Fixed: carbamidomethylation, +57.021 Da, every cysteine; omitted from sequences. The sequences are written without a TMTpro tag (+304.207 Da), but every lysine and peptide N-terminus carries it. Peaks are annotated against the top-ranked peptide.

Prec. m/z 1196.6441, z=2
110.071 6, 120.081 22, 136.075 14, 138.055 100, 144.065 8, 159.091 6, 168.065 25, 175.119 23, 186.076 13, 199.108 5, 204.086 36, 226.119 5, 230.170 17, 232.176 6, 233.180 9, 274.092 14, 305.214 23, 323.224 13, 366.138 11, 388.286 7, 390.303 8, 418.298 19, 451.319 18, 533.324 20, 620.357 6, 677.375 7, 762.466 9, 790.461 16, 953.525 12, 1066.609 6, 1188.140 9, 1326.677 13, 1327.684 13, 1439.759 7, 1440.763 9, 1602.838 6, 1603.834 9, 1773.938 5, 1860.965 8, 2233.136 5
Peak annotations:
ion	m/z
imm F	120.08
imm Y	136.08
y1	175.12
intact tag	305.21
a1	390.30
b1	418.30
b2	533.32
b3	620.36
b4	677.38
a5	762.47
b5	790.46
b6	953.53
b7	1066.61
prec-NH3++	1188.14
y12	1326.68
y12 13C	1327.68
y13	1439.76
y13 13C	1440.76
y14	1602.84
y14 13C	1603.83
Proposed peptides:
1. IDSGLYLGSGYFTAIQNLR - 90%
Mods: only the fixed ones | Theoretical neutral mass: 2391.2759 Da | Mass error: -0.9 ppm | Share of listed intensity explained: 44% | Backbone bonds with an ion: 8 of 18 | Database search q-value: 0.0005 | Source protein: Lactotransferrin (LTF, P02788) | Protein's organism: Homo sapiens | Precursor neutral mass: 2391.274 Da | Order taken from the database: G8-L18

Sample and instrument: Organism: Homo sapiens. Protein digestion was performed with trypsin. Instrument: Orbitrap Exploris 480 (fragmentation by HCD).